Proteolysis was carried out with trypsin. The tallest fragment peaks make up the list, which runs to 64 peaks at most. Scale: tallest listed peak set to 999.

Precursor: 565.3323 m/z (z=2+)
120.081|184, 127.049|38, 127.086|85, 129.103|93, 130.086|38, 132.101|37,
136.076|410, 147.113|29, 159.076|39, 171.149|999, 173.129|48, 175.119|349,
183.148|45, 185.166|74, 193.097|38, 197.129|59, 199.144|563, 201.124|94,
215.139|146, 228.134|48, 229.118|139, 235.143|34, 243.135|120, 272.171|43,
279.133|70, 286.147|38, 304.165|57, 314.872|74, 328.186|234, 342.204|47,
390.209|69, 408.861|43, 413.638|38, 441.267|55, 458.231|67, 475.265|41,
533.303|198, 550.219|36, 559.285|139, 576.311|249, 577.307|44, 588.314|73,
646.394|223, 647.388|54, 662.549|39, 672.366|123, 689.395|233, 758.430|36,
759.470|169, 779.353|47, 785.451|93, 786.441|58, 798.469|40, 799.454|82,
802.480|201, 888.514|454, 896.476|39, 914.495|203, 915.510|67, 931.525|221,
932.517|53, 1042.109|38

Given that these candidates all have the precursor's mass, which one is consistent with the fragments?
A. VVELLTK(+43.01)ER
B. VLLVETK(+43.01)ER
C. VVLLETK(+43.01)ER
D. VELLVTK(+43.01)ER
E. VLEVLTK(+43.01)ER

A. Ion types: b and y; matched: 10 for A, 4 for B, 6 for C, 6 for D and 7 for E.

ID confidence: 0.90
Annotated peaks:
a2: 171.149
y1: 175.119
int(LT-18): 197.129
b2: 199.144
int(VE-28): 201.124
int(LT): 215.139
int(VE): 229.118
int(EL): 243.135
y2-18: 286.147
y2: 304.165
b3: 328.186
int(VEL): 342.204
b4: 441.267
y3-17: 458.231
y3: 475.265
y4-17: 559.285
y4: 576.311
y5-17: 672.366
y5: 689.395
y6-17: 785.451
y6: 802.480
y7-17: 914.495
y7: 931.525